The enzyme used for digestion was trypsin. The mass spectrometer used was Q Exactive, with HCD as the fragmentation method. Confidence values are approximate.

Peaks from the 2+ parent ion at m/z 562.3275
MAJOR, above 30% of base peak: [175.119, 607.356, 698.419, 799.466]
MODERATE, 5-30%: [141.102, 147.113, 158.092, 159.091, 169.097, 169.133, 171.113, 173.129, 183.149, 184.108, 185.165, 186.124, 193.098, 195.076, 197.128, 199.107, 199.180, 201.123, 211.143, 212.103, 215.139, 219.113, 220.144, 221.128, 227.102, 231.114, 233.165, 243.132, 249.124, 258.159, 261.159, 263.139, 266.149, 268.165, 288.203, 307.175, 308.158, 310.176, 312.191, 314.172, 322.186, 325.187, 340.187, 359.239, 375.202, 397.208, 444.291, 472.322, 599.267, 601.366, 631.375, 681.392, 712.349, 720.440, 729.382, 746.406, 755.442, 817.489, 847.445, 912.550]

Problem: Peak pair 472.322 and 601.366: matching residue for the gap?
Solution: The residue matching the gap of 129.044 is glutamate (E), residue mass 129.043.

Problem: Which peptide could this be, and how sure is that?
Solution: NPLTPEIIAR - 99%

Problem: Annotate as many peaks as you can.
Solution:
  175.119 y1
  359.239 y3
  472.322 y4
  601.366 y5
  698.419 y6
  799.466 y7
  912.550 y8
  212.103 b2
  325.187 b3
  158.092 y1-NH3
  681.392 y6-NH3
  195.076 b2-NH3
  307.175 b3-H2O
  308.158 b3-NH3
  184.108 a2
  312.191 int PLT
  340.187 int PEI